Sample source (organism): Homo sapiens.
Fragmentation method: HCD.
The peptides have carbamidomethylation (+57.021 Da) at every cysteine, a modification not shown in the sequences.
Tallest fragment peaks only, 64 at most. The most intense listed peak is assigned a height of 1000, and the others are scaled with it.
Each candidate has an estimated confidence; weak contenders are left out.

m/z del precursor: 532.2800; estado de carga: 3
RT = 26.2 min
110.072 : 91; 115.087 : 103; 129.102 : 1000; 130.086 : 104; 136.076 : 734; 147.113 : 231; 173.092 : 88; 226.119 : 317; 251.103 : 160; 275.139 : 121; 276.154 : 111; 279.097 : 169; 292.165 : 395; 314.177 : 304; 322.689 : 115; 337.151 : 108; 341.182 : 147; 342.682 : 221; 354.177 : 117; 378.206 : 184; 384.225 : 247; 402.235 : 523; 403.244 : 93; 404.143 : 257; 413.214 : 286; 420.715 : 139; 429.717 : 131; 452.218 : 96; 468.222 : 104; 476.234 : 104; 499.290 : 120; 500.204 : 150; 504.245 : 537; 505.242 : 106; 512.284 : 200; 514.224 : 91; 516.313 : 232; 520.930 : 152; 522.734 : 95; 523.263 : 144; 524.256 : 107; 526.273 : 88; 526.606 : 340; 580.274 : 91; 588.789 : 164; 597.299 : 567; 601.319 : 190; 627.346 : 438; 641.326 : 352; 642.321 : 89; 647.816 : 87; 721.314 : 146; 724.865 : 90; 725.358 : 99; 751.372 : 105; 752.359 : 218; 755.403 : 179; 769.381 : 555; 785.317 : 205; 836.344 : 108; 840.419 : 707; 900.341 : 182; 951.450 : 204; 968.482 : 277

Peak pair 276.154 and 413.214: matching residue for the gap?
A gap of 137.060 fits histidine (H), residue mass 137.059.

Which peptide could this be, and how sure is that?
KTATPQQAQEVHEK, secure

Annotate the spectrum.
Imm-H 110.07
y1-H2O 129.10
y1-NH3 130.09
y1 147.11
internal-TA 173.09
internal-PQ 226.12
y2 276.15
b6 2+ 314.18
internal-PQQ 354.18
b7 2+ 378.21
b4-H2O 384.23
b4 402.24
y3 413.21
y7 2+ 420.72
y8-NH3 2+ 476.23
b5 499.29
y4 512.28
precursor-H2O 3+ 526.27
precursor-NH3 3+ 526.61
y10-NH3 2+ 588.79
y10 2+ 597.30
b6 627.35
y5 641.33
y11 2+ 647.82
b13 2+ 724.87
y13-NH3 2+ 725.36
y6-H2O 751.37
y6-NH3 752.36
b7 755.40
y6 769.38
y7 840.42
y8-NH3 951.45
y8 968.48

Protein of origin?
Triosephosphate isomerase (TPI1, P60174), residues 175 to 188.